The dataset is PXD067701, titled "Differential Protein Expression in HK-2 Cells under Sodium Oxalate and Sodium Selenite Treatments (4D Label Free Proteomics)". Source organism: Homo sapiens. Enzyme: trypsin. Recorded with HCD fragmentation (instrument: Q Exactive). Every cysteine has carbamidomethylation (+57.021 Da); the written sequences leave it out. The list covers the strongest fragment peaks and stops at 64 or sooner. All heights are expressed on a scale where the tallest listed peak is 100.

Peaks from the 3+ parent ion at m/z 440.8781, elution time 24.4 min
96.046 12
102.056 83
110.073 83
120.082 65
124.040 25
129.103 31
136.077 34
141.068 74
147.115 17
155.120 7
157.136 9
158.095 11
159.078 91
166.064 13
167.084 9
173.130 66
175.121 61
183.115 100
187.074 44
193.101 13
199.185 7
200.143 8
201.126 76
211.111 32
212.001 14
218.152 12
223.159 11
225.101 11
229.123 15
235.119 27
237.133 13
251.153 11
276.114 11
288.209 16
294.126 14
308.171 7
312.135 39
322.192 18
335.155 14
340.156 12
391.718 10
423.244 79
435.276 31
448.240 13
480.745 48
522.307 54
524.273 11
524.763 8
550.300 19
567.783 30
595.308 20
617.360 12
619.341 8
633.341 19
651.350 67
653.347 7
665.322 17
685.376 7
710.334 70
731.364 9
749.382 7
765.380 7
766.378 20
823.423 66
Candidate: GESSHICDFIR [99%]
Mass error: +14.8 ppm; Protein: Palmitoyl-protein thioesterase 1 (PPT1, P50897); Location: 154-164; Species: Homo sapiens; Neutral mass: 1319.612 Da; Specificity: one end was not made by the enzyme; Order taken from the database: G1-E2
Peak identities:
- a2, 159.078
- imm E, 102.056
- imm H, 110.073
- y5, 710.334
- y6, 823.423
- imm F, 120.082
- y1, 175.121
- y7(2+), 480.745
- b2, 187.074
- internal SSH, 312.135
- y3, 435.276
- y9(2+), 567.783
- y4, 550.300
- y2, 288.209
- y1-NH3, 158.095